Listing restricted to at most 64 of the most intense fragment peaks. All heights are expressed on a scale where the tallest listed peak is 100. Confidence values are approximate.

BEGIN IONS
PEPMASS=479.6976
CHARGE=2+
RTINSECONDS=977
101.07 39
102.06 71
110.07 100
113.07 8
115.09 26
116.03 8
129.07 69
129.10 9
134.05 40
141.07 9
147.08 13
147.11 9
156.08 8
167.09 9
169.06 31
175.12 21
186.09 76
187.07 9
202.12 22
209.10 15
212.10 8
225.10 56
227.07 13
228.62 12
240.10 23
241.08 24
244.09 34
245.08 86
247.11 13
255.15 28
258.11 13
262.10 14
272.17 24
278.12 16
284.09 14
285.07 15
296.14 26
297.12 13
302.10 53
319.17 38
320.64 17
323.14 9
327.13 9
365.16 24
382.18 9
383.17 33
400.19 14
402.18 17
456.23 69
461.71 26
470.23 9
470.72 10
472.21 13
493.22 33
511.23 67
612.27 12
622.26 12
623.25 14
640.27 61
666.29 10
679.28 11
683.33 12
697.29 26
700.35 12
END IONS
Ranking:
1. HSASQEGQD (confidence 99%)
Modifications: none
Theoretical neutral mass: 957.3788 Da
Error: +1.9 ppm
Share of listed intensity explained: 62%
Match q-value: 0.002
Protein: Filaggrin (FLG, P20930)
Specificity: one end was not made by the enzyme
Order taken from the database: H1-S2
Assignments:
101.07	imm(Q)
102.06	imm(E)
110.07	imm(H)
116.03	y1-H2O
134.05	y1
169.06	internal EG-H2O
186.09	internal GQ
187.07	internal EG
225.10	b2
240.10	internal QE-H2O
244.09	y2-H2O
245.08	y2-NH3
247.11	b5-H2O²⁺
258.11	internal QE
262.10	y2
278.12	b3-H2O
296.14	b3
302.10	y3-NH3
320.64	b6²⁺
365.16	b4-H2O
383.17	b4
493.22	b5-H2O
511.23	b5
612.27	a6
622.26	b6-H2O
623.25	b6-NH3
640.27	b6
679.28	b7-H2O
697.29	b7

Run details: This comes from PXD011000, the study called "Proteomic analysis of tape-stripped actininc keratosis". Sample origin: Homo sapiens. Conditions of this sample: material: skin stratum corneum (tape strip); clinical group: normal skin. The proteins were cleaved with trypsin. The fragmentation method was HCD, and the measurements were made on Q Exactive.